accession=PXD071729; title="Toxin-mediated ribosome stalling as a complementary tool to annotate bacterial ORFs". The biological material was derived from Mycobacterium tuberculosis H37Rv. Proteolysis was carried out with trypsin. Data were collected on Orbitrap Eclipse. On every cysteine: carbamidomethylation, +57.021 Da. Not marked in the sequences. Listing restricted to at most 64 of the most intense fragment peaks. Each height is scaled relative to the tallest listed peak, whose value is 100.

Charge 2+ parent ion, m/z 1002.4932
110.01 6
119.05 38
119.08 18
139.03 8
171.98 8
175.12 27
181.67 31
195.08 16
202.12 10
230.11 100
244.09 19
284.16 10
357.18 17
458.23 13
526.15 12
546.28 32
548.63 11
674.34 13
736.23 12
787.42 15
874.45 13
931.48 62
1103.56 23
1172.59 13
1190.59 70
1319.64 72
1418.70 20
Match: TQIDQVESTAGSLQGQWR
Conf.: confident, 99%
Modified residues: none
Elemental formula: C84H134N26O31
Calculated monoisotopic mass: 2002.9708 Da
Error: +0.5 ppm
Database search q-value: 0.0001
Source protein: ESAT-6-like protein EsxB (esxB, P9WNK5)
Peak assignments: y1 (175.12); a2 (202.12); b2 (230.11); internal-DQ (244.09); internal-QID (357.18); b4 (458.23); y4 (546.28); y5 (674.34); y6 (787.42); y7 (874.45); y8 (931.48); y10 (1103.56); y11-18 (1172.59); y11 (1190.59); y12 (1319.64); y13 (1418.70)